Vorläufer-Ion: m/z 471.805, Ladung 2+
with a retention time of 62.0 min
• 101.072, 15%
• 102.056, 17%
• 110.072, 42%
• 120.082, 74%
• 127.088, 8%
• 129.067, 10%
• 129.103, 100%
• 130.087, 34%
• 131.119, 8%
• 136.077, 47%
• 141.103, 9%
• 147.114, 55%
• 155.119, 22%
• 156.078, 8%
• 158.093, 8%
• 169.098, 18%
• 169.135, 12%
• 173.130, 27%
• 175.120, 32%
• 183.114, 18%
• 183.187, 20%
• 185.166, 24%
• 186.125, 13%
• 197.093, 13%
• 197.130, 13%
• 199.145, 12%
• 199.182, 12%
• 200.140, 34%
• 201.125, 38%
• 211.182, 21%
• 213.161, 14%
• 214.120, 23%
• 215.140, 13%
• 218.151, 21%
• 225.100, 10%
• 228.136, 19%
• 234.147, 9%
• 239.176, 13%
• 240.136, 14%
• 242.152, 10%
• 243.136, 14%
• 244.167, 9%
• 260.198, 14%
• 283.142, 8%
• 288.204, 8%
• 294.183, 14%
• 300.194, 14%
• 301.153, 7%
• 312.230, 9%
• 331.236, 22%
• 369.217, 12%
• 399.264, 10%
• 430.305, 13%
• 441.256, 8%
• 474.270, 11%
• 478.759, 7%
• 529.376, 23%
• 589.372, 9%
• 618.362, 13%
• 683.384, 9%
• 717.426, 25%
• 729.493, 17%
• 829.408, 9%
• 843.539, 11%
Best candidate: VNSIVVLAK (confidence 99%)
Calculated mass: 941.5910 Da
Explained intensity: 39%
From protein: Lmo1p (LMO1, A0A1D8PR98)
Neutral mass: 941.595 Da
Order not fixed by the main ion series: none
Fragment ions:
* 129.103 = y1-H2O
* 130.087 = y1-NH3
* 147.114 = y1
* 186.125 = a2
* 197.093 = b2-NH3
* 200.140 = y2-H2O
* 201.125 = y2-NH3
* 214.120 = b2
* 218.151 = y2
* 283.142 = b3-H2O
* 300.194 = internal-SIV
* 301.153 = b3
* 312.230 = internal-IVV
* 331.236 = y3
* 399.264 = internal-SIVV
* 430.305 = y4
* 529.376 = y5
* 729.493 = y7
* 843.539 = y8

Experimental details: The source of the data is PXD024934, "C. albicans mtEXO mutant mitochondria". The sample was sourced from Candida albicans. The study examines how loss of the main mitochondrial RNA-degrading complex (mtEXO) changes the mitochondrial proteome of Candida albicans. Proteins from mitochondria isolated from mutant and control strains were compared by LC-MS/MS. The sample: material: isolated mitochondria; extract: FASP trypsin digest. The digestion used trypsin. The measurements used LTQ Orbitrap Elite as the mass spectrometer and HCD for fragmentation.